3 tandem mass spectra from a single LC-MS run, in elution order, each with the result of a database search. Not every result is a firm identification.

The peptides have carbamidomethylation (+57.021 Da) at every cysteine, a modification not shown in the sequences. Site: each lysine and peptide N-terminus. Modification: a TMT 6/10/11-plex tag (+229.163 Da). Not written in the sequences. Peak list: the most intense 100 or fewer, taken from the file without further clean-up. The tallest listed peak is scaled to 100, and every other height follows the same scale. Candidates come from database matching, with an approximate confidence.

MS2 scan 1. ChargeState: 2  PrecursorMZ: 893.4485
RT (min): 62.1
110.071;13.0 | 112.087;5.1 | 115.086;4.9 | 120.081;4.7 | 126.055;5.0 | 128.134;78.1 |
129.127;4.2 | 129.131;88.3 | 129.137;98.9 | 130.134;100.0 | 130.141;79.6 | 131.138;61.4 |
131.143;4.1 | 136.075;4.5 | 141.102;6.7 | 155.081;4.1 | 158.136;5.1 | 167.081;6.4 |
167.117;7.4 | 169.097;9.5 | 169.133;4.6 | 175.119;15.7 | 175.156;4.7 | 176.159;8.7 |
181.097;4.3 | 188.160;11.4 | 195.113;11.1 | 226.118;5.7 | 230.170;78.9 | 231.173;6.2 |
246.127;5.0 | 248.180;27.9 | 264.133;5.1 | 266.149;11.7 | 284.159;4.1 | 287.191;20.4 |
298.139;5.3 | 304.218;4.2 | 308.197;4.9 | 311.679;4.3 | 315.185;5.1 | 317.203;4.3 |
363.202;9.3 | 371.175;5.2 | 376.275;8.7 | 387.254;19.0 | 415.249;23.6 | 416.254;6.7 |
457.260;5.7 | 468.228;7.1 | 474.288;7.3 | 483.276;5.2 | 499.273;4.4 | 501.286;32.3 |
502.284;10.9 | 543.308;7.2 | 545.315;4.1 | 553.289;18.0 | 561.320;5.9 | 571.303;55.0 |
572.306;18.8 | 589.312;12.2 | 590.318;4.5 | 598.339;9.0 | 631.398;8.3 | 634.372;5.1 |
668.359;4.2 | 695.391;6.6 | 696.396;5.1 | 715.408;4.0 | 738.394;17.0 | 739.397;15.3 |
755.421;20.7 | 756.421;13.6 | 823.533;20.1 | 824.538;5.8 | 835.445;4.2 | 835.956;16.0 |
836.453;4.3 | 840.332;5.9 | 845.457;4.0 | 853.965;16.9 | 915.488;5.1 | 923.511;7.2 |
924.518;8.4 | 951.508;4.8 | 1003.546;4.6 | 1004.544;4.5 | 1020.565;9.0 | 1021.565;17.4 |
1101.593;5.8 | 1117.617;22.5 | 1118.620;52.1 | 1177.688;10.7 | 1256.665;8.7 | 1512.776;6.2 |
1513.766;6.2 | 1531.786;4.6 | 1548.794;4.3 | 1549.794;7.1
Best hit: GQSS[Phospho]PPPAPPICLR (leaning, 65%); else GQS[Phospho]SPPPAPPICLR (doubtful, 35%)
Source protein: WD repeat-containing protein 62 (WDR62, O43379) | Species: Homo sapiens
Fragment annotation (top candidate): y1 +R (175.119); y4 +ICL (561.320); y6 +PP (755.421); y8 +PA (923.511); y9 +P (1020.565); y10 +P (1117.617); b1 +G (287.191); b2 +Q (415.249); y4-H2O (543.308); y6-NH3 (738.394); y9-NH3 (1003.546); b4-H3PO4 (571.303); b5-H3PO4 (668.359); a2 (387.254); a3 (474.288); int(PPA) (266.149); int(PPI) (308.197); int(PPPA) (363.202); int(PIC) (371.175); int(PPIC) (468.228); immonium R-NH3 (112.087); whole tag (230.170); tag reporter (128.134); tag reporter (129.127); tag reporter (129.131); tag reporter (129.137); tag reporter (130.134); tag reporter (130.141); tag reporter (131.138); tag reporter (131.143); whole tag isotope (231.173); b2 isotope (416.254); b4-H3PO4 isotope (572.306); y6-NH3 isotope (739.397); y6 isotope (756.421); y8 isotope (924.518); y9-NH3 isotope (1004.544)

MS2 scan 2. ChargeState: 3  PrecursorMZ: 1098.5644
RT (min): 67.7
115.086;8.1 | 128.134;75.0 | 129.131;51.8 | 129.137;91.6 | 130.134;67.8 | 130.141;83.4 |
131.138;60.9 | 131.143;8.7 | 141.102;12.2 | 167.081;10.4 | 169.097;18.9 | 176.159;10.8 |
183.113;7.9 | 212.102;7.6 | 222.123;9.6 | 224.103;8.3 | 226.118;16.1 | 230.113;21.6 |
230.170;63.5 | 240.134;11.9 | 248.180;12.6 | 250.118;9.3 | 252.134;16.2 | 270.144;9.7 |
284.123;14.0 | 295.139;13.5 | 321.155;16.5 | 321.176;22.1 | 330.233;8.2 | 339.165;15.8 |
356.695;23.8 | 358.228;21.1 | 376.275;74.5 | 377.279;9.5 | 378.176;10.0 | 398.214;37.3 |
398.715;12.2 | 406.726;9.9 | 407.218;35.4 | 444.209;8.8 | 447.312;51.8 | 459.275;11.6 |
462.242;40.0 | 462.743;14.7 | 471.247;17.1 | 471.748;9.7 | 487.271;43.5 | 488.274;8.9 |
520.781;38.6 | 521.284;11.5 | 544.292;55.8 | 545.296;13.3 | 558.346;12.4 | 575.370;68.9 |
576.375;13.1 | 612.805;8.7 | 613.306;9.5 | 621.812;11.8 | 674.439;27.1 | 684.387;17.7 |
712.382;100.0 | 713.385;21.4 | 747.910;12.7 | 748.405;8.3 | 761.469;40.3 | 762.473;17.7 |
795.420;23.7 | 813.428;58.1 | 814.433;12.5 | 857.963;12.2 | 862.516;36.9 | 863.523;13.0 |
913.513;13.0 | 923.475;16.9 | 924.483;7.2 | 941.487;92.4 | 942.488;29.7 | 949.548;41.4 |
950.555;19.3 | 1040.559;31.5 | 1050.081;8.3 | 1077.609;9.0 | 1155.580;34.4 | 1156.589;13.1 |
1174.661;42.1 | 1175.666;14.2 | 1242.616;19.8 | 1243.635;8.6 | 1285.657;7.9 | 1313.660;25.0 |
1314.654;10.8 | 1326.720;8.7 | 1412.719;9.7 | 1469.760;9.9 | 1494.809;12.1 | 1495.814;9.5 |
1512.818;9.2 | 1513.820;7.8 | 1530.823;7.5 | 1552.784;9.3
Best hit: QEGPATQVDSAVGTLPATS[Phospho]PQSTSVQAK (leaning, 70%); else QEGPATQVDSAVGT[Phospho]LPATSPQSTSVQAK (doubtful, 20%); else QEGPATQVDSAVGTLPAT[Phospho]SPQSTSVQAK (doubtful, 10%)
Source protein: Isoform 6 of Treacle protein (TCOF1, Q13428-6) | Species: Homo sapiens
Fragment annotation (top candidate): y1 +K (376.275); y2 +A (447.312); y3 +Q (575.370); y4 +V (674.439); y5 +S (761.469); y6 +T (862.516); y7 +S (949.548); y8 +Q (1077.609); y9 +P (1174.661); b1 +Q (358.228); b2 +E (487.271); b3 +G (544.292); b5 +PA (712.382); b6 +T (813.428); b7 +Q (941.487); b8 +V (1040.559); b9 +D (1155.580); b10 +S (1242.616); b11 +A (1313.660); b12 +V (1412.719); y3-NH3 (558.346); y13-H3PO4 (1512.818); b6-H2O (795.420); b7-H2O (923.475); b14-H2O (1552.784); a1 (330.233); a2 (459.275); a5 (684.387); a11 (1285.657); int(PA-CO) (141.102); int(PA) (169.097); int(TQ-H2O) (212.102); int(PQ) (226.118); int(TQ) (230.113); int(PAT-H2O) (252.134); int(PAT) (270.144); int(EGP) (284.123); int(TQVD) (444.209); whole tag (230.170); tag reporter (128.134); tag reporter (129.131); tag reporter (129.137); tag reporter (130.134); tag reporter (130.141); tag reporter (131.138); tag reporter (131.143); y1 isotope (377.279); b2 isotope (488.274); b3 isotope (545.296); y3 isotope (576.375); b5 isotope (713.385); y5 isotope (762.473); b6 isotope (814.433); y6 isotope (863.523); b7-H2O isotope (924.483); b7 isotope (942.488); y7 isotope (950.555); b9 isotope (1156.589); y9 isotope (1175.666); b11 isotope (1314.654); y13-H3PO4 isotope (1513.820)

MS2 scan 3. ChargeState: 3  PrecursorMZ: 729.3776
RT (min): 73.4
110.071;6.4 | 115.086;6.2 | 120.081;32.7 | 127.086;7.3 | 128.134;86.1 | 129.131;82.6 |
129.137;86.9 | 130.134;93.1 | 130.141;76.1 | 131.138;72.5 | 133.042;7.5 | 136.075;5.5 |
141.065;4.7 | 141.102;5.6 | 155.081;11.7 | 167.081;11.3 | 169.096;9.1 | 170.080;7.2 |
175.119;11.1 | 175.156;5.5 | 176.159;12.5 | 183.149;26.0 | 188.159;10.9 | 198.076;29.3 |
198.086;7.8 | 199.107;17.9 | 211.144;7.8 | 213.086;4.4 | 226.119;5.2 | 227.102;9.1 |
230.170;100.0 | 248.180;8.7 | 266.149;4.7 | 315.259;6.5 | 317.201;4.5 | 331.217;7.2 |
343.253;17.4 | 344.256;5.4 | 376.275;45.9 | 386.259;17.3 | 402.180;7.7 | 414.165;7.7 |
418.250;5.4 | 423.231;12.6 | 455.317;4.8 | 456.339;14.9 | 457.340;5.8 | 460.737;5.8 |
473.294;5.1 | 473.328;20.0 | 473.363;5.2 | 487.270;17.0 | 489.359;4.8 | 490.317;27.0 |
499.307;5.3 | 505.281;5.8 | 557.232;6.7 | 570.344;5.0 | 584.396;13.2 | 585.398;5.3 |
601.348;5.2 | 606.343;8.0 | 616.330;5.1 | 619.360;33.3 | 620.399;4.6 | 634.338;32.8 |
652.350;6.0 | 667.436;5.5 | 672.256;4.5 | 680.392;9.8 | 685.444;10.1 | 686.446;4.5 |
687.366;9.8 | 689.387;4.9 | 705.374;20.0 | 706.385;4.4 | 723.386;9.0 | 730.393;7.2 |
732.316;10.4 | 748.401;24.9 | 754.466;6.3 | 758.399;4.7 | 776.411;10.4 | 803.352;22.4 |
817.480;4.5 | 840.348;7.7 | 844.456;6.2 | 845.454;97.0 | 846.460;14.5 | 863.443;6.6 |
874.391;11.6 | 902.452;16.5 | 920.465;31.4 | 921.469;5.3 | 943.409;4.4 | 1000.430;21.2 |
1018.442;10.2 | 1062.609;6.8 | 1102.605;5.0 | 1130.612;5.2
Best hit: TSS[Phospho]FAASGPLIPEENK (fairly confident, 95%)
Modified residues: phosphorylation on S3 | Molecular formula: C88[13C]8H155N20[15N]2O33P | Monoisotopic mass: 2185.1074 Da | Source protein: AP-4 complex subunit beta-1 (AP4B1, Q9Y6B7) | Species: Homo sapiens | Stretches of unproven order: S3-F4, S7-G8, P9-I11
Fragment annotation: y1 +K (376.275); y2 +N (490.317); y3 +E (619.360); y4 +E (748.401); y5 +P (845.454); y5^2+ (423.231); b1 +T (331.217); b2 +S (418.250); b4 +S[Phospho]F (732.316); b5 +A (803.352); b6 +A (874.391); b8 +SG (1018.442); y2-NH3 (473.294); y3-H2O (601.348); y4-H2O (730.393); b3-H3PO4 (487.270); b4-H3PO4 (634.338); b5-H3PO4 (705.374); b6-H3PO4 (776.411); b7-H3PO4 (863.443); b7-H2O (943.409); b8-H3PO4 (920.465); b8-H2O (1000.430); b10-H3PO4 (1130.612); int(GP-CO) (127.086); int(GP) (155.081); int(PL-CO) (183.149); int(PE-CO) (199.107); int(PL) (211.144); int(PE) (227.102); immonium F (120.081); whole tag (230.170); tag reporter (128.134); tag reporter (129.131); tag reporter (129.137); tag reporter (130.134); tag reporter (130.141); tag reporter (131.138); y5 isotope (846.460); b8-H3PO4 isotope (921.469)

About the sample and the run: Sample source (organism): Homo sapiens. Tryptic phosphopeptides enriched by Fe(III)-IMAC, TMT 10-plex labeled, mixed, high pH C18 fractionated; nano LC-MS/MS on Q Exactive, MS2-based TMT quantitation. Digested with trypsin. The peptides were measured on Q Exactive.